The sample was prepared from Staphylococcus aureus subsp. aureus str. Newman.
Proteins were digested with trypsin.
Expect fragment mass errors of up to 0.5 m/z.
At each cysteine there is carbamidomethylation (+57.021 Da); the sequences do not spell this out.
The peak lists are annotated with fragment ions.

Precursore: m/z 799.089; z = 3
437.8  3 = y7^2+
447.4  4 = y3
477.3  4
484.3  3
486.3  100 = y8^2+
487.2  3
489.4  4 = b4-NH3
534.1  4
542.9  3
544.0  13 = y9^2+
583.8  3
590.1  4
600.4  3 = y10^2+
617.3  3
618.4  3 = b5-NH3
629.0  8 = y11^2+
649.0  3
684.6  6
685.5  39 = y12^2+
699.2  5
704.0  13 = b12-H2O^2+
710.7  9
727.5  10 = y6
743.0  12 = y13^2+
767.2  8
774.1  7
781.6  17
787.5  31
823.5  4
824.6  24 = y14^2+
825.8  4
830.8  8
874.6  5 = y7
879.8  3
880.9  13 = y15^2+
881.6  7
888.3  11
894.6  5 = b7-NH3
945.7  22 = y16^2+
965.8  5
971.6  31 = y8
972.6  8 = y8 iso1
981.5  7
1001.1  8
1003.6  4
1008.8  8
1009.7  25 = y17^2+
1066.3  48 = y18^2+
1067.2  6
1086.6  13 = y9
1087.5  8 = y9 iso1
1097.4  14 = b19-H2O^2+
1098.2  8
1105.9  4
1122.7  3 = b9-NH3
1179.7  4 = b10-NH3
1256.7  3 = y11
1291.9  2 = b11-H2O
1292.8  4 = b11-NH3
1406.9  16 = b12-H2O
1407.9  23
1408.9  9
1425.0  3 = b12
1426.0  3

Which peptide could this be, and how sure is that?
QK[Label:13C(6)15N(2)]LQELYDLGIDPFGSK[Label:13C(6)15N(2)]FDR[Label:13C(6)15N(4)] - secure, 99%

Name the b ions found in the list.
b12.

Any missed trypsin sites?
Missed cleavages: none.

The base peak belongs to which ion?
m/z 486.3 is labelled y8^2+, which refers to the last 8 residues (PFGSKFDR), charge 2+.

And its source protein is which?
Lysine--tRNA ligase (lysS, Q53638), residues 14 to 33; number of other genes with the same peptide: 2.